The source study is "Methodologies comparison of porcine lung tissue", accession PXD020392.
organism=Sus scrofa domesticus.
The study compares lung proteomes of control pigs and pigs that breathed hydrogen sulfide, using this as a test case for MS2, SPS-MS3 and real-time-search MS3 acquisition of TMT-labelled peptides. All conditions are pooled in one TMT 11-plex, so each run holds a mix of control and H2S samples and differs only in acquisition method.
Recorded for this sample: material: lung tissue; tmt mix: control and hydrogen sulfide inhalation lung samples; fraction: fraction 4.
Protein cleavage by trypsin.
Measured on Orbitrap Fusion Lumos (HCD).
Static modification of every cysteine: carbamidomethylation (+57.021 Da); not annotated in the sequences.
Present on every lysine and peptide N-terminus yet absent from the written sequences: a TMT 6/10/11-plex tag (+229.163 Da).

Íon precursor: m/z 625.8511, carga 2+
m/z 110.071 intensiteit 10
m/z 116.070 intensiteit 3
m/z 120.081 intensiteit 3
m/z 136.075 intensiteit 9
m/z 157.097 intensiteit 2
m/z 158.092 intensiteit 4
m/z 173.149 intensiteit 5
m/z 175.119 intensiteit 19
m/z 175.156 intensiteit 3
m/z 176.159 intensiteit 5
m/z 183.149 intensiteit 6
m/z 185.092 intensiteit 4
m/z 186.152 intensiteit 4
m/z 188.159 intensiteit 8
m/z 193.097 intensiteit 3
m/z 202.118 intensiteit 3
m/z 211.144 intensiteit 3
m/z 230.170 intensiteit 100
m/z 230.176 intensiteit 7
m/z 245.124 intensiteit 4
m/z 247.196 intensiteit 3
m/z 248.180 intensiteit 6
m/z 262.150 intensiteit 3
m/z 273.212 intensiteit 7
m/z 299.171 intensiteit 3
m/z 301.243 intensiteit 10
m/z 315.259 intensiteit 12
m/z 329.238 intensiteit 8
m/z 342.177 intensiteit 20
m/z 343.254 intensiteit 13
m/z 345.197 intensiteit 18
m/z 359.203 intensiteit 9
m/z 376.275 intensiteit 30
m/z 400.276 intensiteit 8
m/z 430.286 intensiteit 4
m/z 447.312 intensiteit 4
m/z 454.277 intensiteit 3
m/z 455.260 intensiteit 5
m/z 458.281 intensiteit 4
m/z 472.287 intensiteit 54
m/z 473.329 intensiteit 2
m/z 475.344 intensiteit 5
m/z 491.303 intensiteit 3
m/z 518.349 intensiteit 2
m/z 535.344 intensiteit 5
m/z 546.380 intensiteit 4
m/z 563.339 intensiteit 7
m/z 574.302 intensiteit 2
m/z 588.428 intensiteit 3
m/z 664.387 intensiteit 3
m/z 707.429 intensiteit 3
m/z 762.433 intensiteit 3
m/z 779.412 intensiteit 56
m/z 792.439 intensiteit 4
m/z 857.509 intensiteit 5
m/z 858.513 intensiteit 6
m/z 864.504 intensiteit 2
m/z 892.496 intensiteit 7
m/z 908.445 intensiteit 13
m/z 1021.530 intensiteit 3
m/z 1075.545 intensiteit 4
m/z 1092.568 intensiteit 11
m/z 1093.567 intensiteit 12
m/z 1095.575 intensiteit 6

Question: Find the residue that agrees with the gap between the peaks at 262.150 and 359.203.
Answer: Delta = 97.053; match: proline (P) (residue mass 97.053).

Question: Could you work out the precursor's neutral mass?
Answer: 1249.688 Da, where the mass equals 2 times (m/z − 1.00728).

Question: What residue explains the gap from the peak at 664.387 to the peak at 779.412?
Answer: Spacing 115.025 -> aspartate (D), residue mass 115.027.

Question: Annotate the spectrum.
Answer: imm. Y (136.075) | int(PS-CO) (157.097) | y1-NH3 (158.092) | y1 (175.119) | int(LP-CO) (183.149) | int(PS) (185.092) | int(LP) (211.144) | cleaved tag (230.170) | y2-NH3 (245.124) | y2 (262.150) | a1 (315.259) | y3-NH3 (342.177) | b1 (343.254) | y3 (359.203) | b2 (400.276) | y4-H2O (454.277) | y4-NH3 (455.260) | y4 (472.287) | a3 (535.344) | b3 (563.339) | b4 (664.387) | b5 (779.412) | a6 (864.504) | b6 (892.496) | y8 (908.445)

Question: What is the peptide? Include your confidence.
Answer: IGYTDLPSR
Est. probability: 99%

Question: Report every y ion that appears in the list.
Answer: y1, y2, y3, y4 and y8.

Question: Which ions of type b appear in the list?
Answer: b1, b2, b3, b4, b5 and b6.

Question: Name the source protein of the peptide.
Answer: NAD(P) transhydrogenase, mitochondrial (NNT, A0A8D0XT88), residues 398 to 406 (not unique: other genes encoding it, 3).